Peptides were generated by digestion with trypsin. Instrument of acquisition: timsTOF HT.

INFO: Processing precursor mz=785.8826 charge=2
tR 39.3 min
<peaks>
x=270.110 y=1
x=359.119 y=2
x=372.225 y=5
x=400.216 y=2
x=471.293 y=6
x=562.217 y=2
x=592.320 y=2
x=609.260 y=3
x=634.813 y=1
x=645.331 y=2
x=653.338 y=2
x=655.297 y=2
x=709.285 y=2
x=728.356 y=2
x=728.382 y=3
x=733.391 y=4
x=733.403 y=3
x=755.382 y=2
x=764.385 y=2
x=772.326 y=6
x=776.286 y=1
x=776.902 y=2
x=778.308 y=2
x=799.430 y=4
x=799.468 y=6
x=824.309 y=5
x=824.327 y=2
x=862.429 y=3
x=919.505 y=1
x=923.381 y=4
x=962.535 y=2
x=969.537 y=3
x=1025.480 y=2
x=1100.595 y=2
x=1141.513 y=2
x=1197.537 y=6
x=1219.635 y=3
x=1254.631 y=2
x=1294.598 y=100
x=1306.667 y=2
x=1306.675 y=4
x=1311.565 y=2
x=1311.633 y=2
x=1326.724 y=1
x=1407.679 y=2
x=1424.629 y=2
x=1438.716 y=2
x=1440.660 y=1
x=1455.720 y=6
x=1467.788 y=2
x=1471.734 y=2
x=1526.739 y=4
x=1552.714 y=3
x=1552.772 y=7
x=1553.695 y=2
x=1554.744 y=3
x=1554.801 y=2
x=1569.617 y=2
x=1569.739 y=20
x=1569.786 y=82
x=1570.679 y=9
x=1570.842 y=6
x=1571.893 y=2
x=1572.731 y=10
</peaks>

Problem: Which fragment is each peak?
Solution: internal PGD (270.110) | y3 (372.225) | y4 (471.293) | internal PGDYE (562.217) | internal PGDYEF (709.285) | y6 (733.391) | y7 (862.429) | y8 (1025.480) | y10 (1197.537) | y11 (1294.598) | y12 (1407.679) | b12 (1424.629)

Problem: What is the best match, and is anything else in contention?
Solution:
  YIPGDYEFDVPQK 99%